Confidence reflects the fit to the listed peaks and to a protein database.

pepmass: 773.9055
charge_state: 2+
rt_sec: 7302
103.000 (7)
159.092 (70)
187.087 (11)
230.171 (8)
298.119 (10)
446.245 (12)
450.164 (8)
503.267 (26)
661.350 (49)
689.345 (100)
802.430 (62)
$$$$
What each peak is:
b2	446.245
b3	503.267
b4	689.345
b5	802.430
a4	661.350
W immonium	159.092
tag ion	230.171
Peptide call: [TMT6plex]-TDGWIWQLEGL, very likely, 85%
Mods: a TMT 6/10/11-plex tag on the N-terminus | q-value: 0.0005 | Species: Danio rerio | Measured neutral mass: 1545.796 Da | Order not fixed by the main ion series: T1-D2, W6-L11

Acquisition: The sample was sourced from Danio rerio. Zebrafish were exposed for 21 days to the aromatase inhibitor fadrozole at 0, 0.1, 1 and 10 µg/L in a fish short-term reproduction assay to link aromatase inhibition with reproductive effects. Liver and gonad proteomes of each sex were quantified by TMT-6plex, with the dose groups and replicates pooled into one multiplexed run per tissue. Experimental condition: material: liver; time: 21 days exposure. The proteins were cleaved with trypsin. Instrument for these spectra: Q Exactive.